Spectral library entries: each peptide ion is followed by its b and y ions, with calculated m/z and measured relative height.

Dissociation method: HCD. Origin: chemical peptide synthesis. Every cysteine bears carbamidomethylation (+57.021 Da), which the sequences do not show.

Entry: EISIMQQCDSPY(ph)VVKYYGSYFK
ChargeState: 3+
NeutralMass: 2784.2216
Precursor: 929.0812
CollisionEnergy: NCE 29
data:
  147.113: 110  # y1
  243.134: 330  # b2
  294.181: 220  # y2
  330.166: 430  # b3
  443.250: 140  # b4
  457.245: 110  # y3
  528.263: 80  # y8++
  544.277: 90  # y4
  574.291: 60  # b5
  577.798: 30  # y9++
  601.298: 300  # y5
  702.349: 40  # b6
  748.847: 30  # y11++
  764.361: 310  # y6
  797.373: 689  # y12++
  830.408: 40  # b7
  840.889: 649  # y13++
  898.403: 300  # y14++
  927.425: 410  # y7
  978.418: 569  # y15++
  1042.447: 50  # y16++
  1055.520: 290  # y8
  1105.465: 30  # b9
  1106.476: 70  # y17++
  1171.997: 999  # y18++
  1228.539: 180  # y19++
  1253.656: 50  # y10
  1272.055: 400  # y20++
  1593.739: 170  # y12
  1680.771: 80  # y13

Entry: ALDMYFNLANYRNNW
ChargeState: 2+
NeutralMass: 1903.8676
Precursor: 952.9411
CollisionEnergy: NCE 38
data:
  185.128: 280  # b2
  205.097: 40  # y1
  300.155: 999  # b3
  431.196: 30  # b4
  589.284: 130  # y4
  594.259: 20  # b5
  752.347: 150  # y5
  866.390: 190  # y6
  937.427: 380  # y7
  968.455: 20  # b8
  1050.512: 200  # y8
  1164.554: 240  # y9
  1311.623: 260  # y10
  1474.686: 90  # y11

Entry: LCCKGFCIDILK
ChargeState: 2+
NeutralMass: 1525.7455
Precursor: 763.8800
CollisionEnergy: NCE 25
data:
  147.113: 300  # y1
  260.197: 430  # y2
  274.122: 450  # b2
  373.281: 310  # y3
  434.153: 270  # b3
  488.308: 170  # y4
  547.307: 30  # y9++
  562.248: 130  # b4
  577.743: 539  # b9++
  601.392: 40  # y5
  619.269: 80  # b5
  627.323: 579  # y10++
  634.285: 250  # b10++
  690.827: 60  # b11++
  707.338: 699  # y11++
  761.423: 150  # y6
  766.337: 180  # b6
  908.491: 110  # y7
  926.368: 50  # b7
  965.512: 999  # y8
  1039.452: 100  # b8
  1093.607: 250  # y9
  1154.479: 430  # b9
  1253.638: 529  # y10
  1267.563: 370  # b10
  1380.647: 240  # b11

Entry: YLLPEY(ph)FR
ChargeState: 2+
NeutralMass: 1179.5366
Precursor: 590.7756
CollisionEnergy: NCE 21
data:
  277.155: 679  # b2
  390.239: 270  # b3
  396.160: 230  # y5++
  452.702: 340  # y6++
  509.244: 10  # y7++
  694.260: 10  # y4
  791.312: 999  # y5
  904.396: 230  # y6

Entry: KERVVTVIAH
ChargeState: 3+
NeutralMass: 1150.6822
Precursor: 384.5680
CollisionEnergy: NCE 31
data:
  156.077: 999  # y1
  207.627: 20  # b3++
  227.114: 280  # y2
  257.161: 20  # b4++
  306.695: 20  # b5++
  340.198: 140  # y3
  357.219: 50  # b6++
  406.753: 50  # b7++
  439.266: 70  # y4
  447.780: 30  # y8++
  512.301: 220  # y9++
  513.314: 40  # b4
  612.383: 20  # b5
  713.430: 20  # b6
  812.499: 70  # b7
  925.583: 10  # b8

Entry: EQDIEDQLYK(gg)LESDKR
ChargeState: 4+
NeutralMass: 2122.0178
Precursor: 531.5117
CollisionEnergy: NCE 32
data:
  152.111: 30  # y2++
  169.096: 30  # y4+++
  175.119: 170  # y1
  253.140: 70  # y4++
  258.108: 50  # b2
  303.214: 719  # y2
  373.135: 220  # b3
  384.872: 80  # y8+++
  418.241: 50  # y3
  486.219: 150  # b4
  495.272: 350  # y7++
  505.273: 310  # y4
  576.804: 999  # y8++
  615.262: 60  # b5
  633.346: 410  # y9++
  634.315: 400  # y5
  697.375: 220  # y10++
  730.289: 40  # b6
  747.400: 589  # y6
  754.889: 250  # y11++
  819.410: 330  # y12++
  858.348: 40  # b7
  989.537: 140  # y7
  1152.601: 100  # y8

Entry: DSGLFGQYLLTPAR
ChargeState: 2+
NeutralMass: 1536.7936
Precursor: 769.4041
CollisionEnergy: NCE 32
data:
  175.119: 140  # y1
  203.066: 70  # b2
  246.156: 20  # y2
  260.088: 509  # b3
  343.209: 789  # y3
  373.172: 370  # b4
  444.257: 639  # y4
  520.240: 100  # b5
  557.341: 400  # y5
  577.262: 30  # b6
  670.425: 400  # y6
  705.320: 30  # b7
  833.488: 500  # y7
  868.384: 50  # b8
  961.547: 180  # y8
  981.468: 20  # b9
  1018.568: 999  # y9
  1165.636: 739  # y10
  1278.720: 20  # y11
  1335.742: 20  # y12

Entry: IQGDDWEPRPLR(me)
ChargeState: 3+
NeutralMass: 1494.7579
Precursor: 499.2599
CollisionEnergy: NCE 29
data:
  189.135: 20  # y1
  242.150: 70  # b2
  326.716: 190  # y5++
  391.238: 30  # y6++
  399.271: 10  # y3
  484.277: 220  # y7++
  541.791: 140  # y8++
  599.304: 30  # y9++
  627.815: 999  # y10++
  652.425: 20  # y5
  691.844: 310  # y11++

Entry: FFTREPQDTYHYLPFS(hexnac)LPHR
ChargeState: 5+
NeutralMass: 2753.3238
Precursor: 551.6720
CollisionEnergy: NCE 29
data:
  175.119: 110  # y1
  205.119: 220  # y3++
  261.661: 20  # y4++
  295.144: 60  # b2
  312.178: 50  # y2
  409.231: 999  # y3
  522.315: 90  # y4
  529.241: 60  # b12+++
  566.935: 50  # b13+++
  681.336: 20  # b5
  711.826: 180  # b11++
  793.357: 310  # b12++
  849.899: 529  # b13++
  971.960: 100  # b15++
  1021.474: 20  # b8
  1285.585: 30  # b10

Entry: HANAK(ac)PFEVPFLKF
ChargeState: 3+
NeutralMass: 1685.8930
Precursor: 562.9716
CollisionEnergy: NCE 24
data:
  166.086: 629  # y1
  209.103: 140  # b2
  282.648: 180  # b5++
  294.181: 80  # y2
  323.146: 20  # b3
  326.197: 190  # y5++
  331.174: 130  # b6++
  375.731: 40  # y6++
  394.183: 80  # b4
  404.709: 100  # b7++
  407.265: 20  # y3
  440.252: 10  # y7++
  469.230: 140  # b8++
  518.764: 50  # b9++
  562.313: 529  # y9++
  564.289: 919  # b5
  647.366: 20  # y10++
  651.386: 669  # y5
  750.455: 190  # y6
  761.414: 999  # b13++
  808.410: 70  # b7
  879.497: 250  # y7
  937.453: 280  # b8
  1026.566: 90  # y8
  1036.521: 140  # b9
  1123.619: 440  # y9

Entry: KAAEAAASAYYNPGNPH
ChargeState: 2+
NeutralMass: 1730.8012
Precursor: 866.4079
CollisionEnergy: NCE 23
data:
  156.077: 80  # y1
  200.139: 30  # b2
  253.130: 999  # y2
  271.176: 40  # b3
  367.172: 70  # y3
  400.219: 100  # b4
  424.194: 40  # y4
  471.256: 130  # b5
  521.247: 629  # y5
  542.293: 200  # b6
  613.330: 250  # b7
  635.290: 200  # y6
  683.325: 20  # b14++
  700.362: 130  # b8
  740.347: 40  # b15++
  766.842: 10  # y15++
  771.400: 180  # b9
  788.873: 20  # b16++
  798.353: 130  # y7
  802.360: 20  # y16++
  934.463: 130  # b10
  961.416: 170  # y8
  1032.453: 120  # y9
  1097.526: 140  # b11
  1119.485: 210  # y10
  1190.522: 140  # y11
  1211.569: 280  # b12
  1261.560: 100  # y12
  1332.597: 70  # y13
  1365.643: 30  # b14
  1461.639: 30  # y14
  1479.686: 310  # b15
  1532.676: 30  # y15
  1603.714: 20  # y16

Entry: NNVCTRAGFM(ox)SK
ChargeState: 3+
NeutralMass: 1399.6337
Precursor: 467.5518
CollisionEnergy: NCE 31
data:
  147.113: 130  # y1
  229.093: 230  # b2
  234.145: 140  # y2
  264.628: 10  # y4++
  328.162: 60  # b3
  381.180: 60  # y3
  406.708: 110  # y7++
  457.232: 589  # y8++
  528.249: 110  # y4
  537.247: 999  # y9++
  585.270: 90  # y5
  586.781: 579  # y10++
  627.771: 10  # b11++
  643.803: 180  # y11++
  656.307: 80  # y6
  913.456: 20  # y8
  1073.487: 20  # y9